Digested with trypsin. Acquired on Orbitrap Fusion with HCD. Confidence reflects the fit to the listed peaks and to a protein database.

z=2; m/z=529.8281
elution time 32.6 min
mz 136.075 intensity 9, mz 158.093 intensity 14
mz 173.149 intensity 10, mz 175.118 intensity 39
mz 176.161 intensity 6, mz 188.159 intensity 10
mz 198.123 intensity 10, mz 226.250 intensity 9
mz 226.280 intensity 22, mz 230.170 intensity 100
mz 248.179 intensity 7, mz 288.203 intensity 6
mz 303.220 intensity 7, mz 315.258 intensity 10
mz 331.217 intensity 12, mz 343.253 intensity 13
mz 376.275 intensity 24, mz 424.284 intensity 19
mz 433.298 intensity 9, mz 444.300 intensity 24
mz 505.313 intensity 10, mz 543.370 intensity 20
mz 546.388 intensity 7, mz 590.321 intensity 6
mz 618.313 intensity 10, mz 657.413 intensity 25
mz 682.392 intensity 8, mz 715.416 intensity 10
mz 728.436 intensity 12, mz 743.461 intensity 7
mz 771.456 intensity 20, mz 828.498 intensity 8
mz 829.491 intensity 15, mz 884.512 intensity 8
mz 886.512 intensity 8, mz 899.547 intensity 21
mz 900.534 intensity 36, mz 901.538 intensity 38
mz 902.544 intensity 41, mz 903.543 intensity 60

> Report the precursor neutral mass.
Neutral mass = 2 × (m/z − 1.00728) = 1057.642 Da.

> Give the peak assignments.
y1-17	158.09
y1	175.12
intact tag	230.17
y2	288.20
a1	303.22
b1	331.22
b2	444.30
b3	543.37
b4	657.41
y6	728.44
a5	743.46
b5	771.46

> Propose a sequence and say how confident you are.
[TMT6plex]-TLVNNLR (0.98)